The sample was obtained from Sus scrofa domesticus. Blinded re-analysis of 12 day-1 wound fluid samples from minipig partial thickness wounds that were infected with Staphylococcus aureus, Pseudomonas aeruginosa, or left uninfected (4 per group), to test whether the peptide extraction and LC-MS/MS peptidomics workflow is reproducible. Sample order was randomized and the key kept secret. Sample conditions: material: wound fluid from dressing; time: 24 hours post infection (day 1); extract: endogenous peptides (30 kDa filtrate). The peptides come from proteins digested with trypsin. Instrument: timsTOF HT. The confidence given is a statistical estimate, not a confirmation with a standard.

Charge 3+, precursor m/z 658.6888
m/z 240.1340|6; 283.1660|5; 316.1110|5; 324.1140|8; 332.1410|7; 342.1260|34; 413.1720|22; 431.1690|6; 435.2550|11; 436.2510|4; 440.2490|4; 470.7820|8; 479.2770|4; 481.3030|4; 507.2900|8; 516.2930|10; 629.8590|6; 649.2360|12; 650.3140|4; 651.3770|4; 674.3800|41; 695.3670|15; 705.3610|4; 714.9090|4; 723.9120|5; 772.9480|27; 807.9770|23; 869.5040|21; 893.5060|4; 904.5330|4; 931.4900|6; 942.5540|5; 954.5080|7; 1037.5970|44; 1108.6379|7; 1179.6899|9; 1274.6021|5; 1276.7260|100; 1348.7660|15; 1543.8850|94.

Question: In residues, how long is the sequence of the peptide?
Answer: It has 20 residues.

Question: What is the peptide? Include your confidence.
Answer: [Acetyl]-SETAPVAPAAPAPAEKTPVK
Confidence in the match: very strong, 99%

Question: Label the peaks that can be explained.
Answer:
y13+: 1276.73
y16+: 1543.89
y10+: 1037.60
y14++: 674.38
b3-H2O+: 342.13
y17++: 807.98
b4-H2O+: 413.17
y8+: 869.50
y8++: 435.26
y12+: 1179.69
int PVAPAA: 507.29
y9++: 470.78
y11+: 1108.64
a3+: 332.14
b4+: 431.17
y13-H2O++: 629.86
int APA: 240.13
y15++: 723.91
y15-H2O++: 714.91

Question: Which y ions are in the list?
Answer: y8, y9, y10, y11, y12, y13, y14, y15, y16 and y17.

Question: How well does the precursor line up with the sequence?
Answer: theoretical_mz=658.6896; error=-1.2 ppm.

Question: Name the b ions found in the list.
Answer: b4.